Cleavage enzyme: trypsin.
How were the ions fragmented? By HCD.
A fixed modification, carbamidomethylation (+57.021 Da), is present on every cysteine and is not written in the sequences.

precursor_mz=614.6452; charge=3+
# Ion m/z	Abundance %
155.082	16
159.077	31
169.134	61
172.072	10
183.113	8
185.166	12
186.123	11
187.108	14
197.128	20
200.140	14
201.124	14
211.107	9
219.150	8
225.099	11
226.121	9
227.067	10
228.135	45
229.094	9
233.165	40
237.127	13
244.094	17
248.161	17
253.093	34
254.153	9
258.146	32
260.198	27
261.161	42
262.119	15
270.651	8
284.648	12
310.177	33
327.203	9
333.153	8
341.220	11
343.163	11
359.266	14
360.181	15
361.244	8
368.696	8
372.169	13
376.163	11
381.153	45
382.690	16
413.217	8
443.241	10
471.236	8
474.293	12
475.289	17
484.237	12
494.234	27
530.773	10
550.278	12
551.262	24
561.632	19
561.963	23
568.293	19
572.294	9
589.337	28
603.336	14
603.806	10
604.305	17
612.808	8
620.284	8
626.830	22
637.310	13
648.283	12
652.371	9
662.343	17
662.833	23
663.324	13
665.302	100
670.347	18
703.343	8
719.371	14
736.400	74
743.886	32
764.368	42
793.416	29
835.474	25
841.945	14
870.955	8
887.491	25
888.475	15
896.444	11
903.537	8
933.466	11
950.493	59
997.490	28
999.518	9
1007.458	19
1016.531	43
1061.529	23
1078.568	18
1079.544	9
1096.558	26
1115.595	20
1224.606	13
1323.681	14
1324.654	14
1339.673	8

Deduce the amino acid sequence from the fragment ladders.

For precursor m/z 614.6452 and charge 3+: neutral mass 1840.914 Da.

Take water plus a proton (19.018) as the start and read the y series from the C-terminus:
y2 248.161: +229.143 = tentatively K + T, order unknown
y3 361.244: +113.083 = L/I
y4 475.289: +114.045 = N
y5 589.337: +114.048 = N
y6 736.400: +147.063 = F
y7 835.474: +99.074 = V
y8 950.493: +115.019 = D
y9 1078.568: +128.075 = Q
Step from the final y ion to the whole peptide (MH+): 763.35 = a stretch that the mass alone does not identify

Beginning at a proton (1.007), read the b ions from the N-terminus:
b2 253.093: +252.086 = tentatively D + H, order unknown
b3 381.153: +128.060 = Q
b4 494.234: +113.081 = L/I
b5 551.262: +57.028 = G
b6 665.302: +114.040 = N
b7 764.368: +99.066 = V
b9 1007.458: +243.090 = tentatively D + Q, or E + N, or G + W, order unknown

These steps get as far as (252.086 Da)QLGNVQDVFNNL(229.143 Da), leaving the gaps open. Leu and Ile weigh the same, so both are written L.

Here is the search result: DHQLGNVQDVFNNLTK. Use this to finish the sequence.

DH accounts for the 252.086 gap (calc. 252.086).
TK accounts for the 229.143 gap (calc. 229.143).
Calculated mass 1840.907 Da; observed 1840.914 Da.

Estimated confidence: 99%
What each peak is:
b6	665.302
y6	736.400
y8	950.493
b3	381.153
b7	764.368
b2	253.093
y5	589.337
b4	494.234
y7	835.474
b5	551.262
y9-NH3	1061.529
b9	1007.458
y9	1078.568
y4	475.289
y2	248.161
b7^2	382.690
y6-NH3	719.371
a6	637.310
b6-NH3	648.283
y8-NH3	933.466
a2	225.099
internal-VQD	343.163
internal-FNN	376.163
y9-H2O^2	530.773
y5-NH3	572.294
y6^2	368.696
y3	361.244
b6^2	333.153
internal-QLGN	413.217